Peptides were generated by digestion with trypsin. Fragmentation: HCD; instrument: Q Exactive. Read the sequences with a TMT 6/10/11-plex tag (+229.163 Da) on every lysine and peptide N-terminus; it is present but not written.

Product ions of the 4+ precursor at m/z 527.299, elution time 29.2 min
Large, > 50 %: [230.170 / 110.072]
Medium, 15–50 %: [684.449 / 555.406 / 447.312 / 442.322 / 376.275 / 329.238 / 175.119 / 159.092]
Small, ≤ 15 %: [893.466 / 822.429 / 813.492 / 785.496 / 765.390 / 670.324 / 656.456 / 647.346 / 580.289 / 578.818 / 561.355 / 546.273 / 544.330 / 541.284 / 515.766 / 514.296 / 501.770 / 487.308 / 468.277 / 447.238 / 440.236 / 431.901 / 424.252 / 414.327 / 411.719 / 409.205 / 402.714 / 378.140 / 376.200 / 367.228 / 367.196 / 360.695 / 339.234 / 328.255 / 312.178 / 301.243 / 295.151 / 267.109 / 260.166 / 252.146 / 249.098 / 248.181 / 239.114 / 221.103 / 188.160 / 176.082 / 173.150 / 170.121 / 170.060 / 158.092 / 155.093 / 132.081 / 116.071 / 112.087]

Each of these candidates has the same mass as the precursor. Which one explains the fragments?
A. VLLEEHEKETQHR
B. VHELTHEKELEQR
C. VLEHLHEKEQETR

A fits best.

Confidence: confident
Fragment annotation:
- immonium H, 110.072
- immonium R-NH3, 112.087
- y1-NH3, 158.092
- y1, 175.119
- intact tag, 230.170
- internal EH-CO, 239.114
- internal EH-H2O, 249.098
- internal EH, 267.109
- y2-NH3, 295.151
- a1, 301.243
- y2, 312.178
- b1, 329.238
- a2, 414.327
- y8^3, 431.901
- y3, 440.236
- b2, 442.322
- internal EK, 487.308
- y6^2, 514.296
- y4, 541.284
- b3, 555.406
- y7^2, 578.818
- y8^2, 647.346
- a4, 656.456
- y5, 670.324
- b4, 684.449
- a5, 785.496
- b5, 813.492